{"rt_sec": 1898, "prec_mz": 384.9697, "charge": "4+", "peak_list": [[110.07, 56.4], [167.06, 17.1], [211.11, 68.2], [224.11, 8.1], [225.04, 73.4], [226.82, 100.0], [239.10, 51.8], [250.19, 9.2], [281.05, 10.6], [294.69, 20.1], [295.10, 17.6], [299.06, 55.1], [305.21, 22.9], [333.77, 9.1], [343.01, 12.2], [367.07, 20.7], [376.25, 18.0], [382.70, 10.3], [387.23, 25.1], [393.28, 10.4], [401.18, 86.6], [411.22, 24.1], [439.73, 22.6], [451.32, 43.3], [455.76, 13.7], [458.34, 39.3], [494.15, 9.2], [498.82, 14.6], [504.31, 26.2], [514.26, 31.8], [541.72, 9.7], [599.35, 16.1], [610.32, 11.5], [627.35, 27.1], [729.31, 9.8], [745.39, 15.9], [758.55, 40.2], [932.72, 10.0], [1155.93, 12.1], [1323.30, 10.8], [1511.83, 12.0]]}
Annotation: 110.07 [Imm-H] | 294.69 [y2^2+] | 305.21 [cleaved tag] | 382.70 [b6^2+] | 387.23 [y5^2+] | 401.18 [b3] | 411.22 [b7^2+] | 439.73 [b8^2+] | 451.32 [y1] | 455.76 [y6^2+] | 514.26 [b4] | 599.35 [a5] | 610.32 [b5-NH3] | 627.35 [b5]
ID: REDLLHGGAHK[TMTpro], probability 99%
Modifications: a TMTpro tag on K11
Mass error: +0.2 ppm
Intensity explained: 37%
Backbone bonds with an ion: 8 of 10
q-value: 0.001
Neutral mass: 1535.850 Da
Order taken from the database: R1-D3

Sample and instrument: Protease for the digest: trypsin. Mass spectrometer used: Orbitrap Fusion Lumos.